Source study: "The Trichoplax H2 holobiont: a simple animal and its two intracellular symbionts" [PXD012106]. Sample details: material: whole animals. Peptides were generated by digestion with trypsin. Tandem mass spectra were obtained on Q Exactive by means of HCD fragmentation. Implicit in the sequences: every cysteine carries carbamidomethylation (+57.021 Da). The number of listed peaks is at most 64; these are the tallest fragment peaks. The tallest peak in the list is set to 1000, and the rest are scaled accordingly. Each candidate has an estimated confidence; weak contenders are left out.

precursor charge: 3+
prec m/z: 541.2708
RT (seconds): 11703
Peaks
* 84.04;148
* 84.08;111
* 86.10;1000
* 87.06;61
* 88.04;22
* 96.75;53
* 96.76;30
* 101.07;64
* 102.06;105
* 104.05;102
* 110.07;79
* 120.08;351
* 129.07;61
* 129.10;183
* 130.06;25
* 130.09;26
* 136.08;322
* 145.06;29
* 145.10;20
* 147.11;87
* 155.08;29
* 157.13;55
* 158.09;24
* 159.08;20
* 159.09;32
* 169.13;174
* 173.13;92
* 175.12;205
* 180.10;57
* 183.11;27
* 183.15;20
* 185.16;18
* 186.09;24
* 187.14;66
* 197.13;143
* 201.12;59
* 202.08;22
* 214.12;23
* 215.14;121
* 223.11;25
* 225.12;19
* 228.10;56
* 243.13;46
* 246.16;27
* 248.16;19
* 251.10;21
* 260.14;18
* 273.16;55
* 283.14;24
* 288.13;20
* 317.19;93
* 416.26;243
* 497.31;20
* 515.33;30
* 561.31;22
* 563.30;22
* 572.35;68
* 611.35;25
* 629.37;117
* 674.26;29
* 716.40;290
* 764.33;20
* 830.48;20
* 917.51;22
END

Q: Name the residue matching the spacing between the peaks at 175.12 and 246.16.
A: Gap: 71.04 | Match: alanine (A) | Residue mass: 71.04

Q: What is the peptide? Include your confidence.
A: GSTFMDAPVSGGVVAAR [0.99]

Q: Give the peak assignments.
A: 175.12 y1; 246.16 y2; 317.19 y3; 416.26 y4; 515.33 y5; 572.35 y6; 629.37 y7; 716.40 y8; 145.06 b2; 158.09 y1-NH3; 228.10 b3-H2O; 202.08 int SGG; 214.12 int GGV; 88.04 immonium D; 104.05 immonium M; 120.08 immonium F

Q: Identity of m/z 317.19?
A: m/z 317.19 is due to y3, that is, the last 3 residues (AAR), charge 1+.